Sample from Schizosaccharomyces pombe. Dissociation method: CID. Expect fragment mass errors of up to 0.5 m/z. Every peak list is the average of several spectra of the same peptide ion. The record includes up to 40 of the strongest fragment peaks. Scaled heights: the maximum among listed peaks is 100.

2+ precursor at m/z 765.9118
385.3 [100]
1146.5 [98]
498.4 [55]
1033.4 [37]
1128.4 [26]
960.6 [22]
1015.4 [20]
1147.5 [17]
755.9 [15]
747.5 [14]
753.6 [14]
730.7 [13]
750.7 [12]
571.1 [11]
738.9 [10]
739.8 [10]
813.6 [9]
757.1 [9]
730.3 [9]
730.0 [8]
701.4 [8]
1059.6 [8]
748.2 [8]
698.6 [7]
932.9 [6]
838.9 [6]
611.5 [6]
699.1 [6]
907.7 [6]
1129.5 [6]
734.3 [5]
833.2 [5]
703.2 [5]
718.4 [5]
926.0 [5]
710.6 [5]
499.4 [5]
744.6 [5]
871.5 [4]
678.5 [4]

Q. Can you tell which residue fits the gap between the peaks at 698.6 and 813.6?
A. The match is aspartate (D): gap 115.0, residue mass 115.0.

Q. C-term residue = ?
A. Arginine (R)

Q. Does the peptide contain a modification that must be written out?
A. Negative.

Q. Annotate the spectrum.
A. y3 385.3; y4 498.4; y4+i 499.4; b6 571.1; y5 611.5; y6 698.6; b7 718.4; y13^2 730.7; y7 813.6; y8 960.6; b10-H2O 1015.4; b10 1033.4; y9 1059.6; b11-H2O 1128.4; b11-H2O+i 1129.5; b11 1146.5; b11+i 1147.5

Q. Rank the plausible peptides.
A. ADVDAVFDSIIPLR
Estimated probability: 99%

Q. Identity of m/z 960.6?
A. The peak at m/z 960.6 belongs to y8, i.e. the last 8 residues (FDSIIPLR), charge 1+.

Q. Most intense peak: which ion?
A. The identity of the m/z 385.3 peak is y3: the last 3 residues (PLR), charge 1+.

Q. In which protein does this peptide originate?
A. Cleavage factor two protein 2 (cft2, O74740), residues 103 to 116.